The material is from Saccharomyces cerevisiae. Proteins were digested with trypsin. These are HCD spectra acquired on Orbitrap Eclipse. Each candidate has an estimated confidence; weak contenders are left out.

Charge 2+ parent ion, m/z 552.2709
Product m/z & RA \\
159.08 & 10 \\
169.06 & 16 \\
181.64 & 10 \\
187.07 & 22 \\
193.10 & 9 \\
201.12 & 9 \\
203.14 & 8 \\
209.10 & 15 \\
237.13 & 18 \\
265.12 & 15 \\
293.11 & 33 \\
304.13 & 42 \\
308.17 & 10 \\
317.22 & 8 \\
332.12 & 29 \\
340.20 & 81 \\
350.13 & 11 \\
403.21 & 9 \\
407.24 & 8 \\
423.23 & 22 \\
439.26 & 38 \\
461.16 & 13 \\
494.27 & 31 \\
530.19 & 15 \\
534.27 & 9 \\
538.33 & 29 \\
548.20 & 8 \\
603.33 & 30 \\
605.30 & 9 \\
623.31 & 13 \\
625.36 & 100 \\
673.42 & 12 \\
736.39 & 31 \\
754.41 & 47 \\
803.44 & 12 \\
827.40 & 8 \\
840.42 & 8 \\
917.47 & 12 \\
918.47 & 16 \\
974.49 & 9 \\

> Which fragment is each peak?
203.14 y2 +AL; 340.20 y3 +H; 439.26 y4 +V; 538.33 y5 +V; 625.36 y6 +S; 754.41 y7 +E; 917.47 y8 +Y; 974.49 y9 +G; 187.07 b2 +EG; 350.13 b3 +Y; 736.39 y7-H2O; 169.06 b2-H2O; 332.12 b3-H2O; 461.16 b4-H2O; 548.20 b5-H2O; 159.08 a2; 209.10 int. HA; 237.13 int. VH; 265.12 int. YE-CO; 293.11 int. YE; 308.17 int. VHA; 407.24 int. VVHA; 423.23 int. SVVH

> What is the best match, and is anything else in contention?
EGYESVVHAL, confident, 99%

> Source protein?
Phosphatidylinositol-3-phosphatase SAC1 (SAC1, P32368), residues 316 to 325.

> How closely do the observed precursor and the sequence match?
Referenced to the computed m/z of 552.2720, the error is -2.0 ppm.